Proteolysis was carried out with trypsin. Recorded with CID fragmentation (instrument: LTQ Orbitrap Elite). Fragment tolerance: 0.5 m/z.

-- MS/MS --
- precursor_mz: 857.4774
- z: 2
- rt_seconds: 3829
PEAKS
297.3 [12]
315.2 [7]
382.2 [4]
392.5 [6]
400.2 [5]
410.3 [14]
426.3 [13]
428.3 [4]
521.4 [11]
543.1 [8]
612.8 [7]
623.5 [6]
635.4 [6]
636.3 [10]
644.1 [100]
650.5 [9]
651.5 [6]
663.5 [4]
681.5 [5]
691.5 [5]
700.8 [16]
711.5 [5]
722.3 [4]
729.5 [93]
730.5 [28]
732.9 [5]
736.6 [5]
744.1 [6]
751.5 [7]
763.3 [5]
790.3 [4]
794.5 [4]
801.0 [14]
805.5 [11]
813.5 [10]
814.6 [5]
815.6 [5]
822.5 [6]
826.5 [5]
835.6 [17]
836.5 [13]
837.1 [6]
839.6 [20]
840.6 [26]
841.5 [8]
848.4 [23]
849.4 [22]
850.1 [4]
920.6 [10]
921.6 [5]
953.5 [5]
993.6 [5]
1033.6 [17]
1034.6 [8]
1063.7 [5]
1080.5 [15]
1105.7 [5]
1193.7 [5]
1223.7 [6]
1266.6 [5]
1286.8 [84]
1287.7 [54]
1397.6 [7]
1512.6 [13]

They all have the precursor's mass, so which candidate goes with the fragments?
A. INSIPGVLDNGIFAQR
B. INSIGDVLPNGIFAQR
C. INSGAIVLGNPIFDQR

INSIPGVLDNGIFAQR, option A.

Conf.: 90%
What each peak is:
297.3 → b(3)-H2O
315.2 → b(3)
400.2 → a(4)
410.3 → b(4)-H2O
428.3 → b(4)
521.4 → y(4)
644.1 → y(12) 2+
663.5 → b(7)-H2O
681.5 → b(7)
691.5 → y(6)
700.8 → y(13) 2+
744.1 → y(14) 2+
794.5 → b(8)
801.0 → y(15) 2+
805.5 → y(7)
848.4 → prec-H2O 2+
920.6 → y(8)
921.6 → y(8) isotope
1033.6 → y(9)
1034.6 → y(9) isotope
1063.7 → b(11)-NH3
1193.7 → b(12)
1286.8 → y(12)
1287.7 → y(12) isotope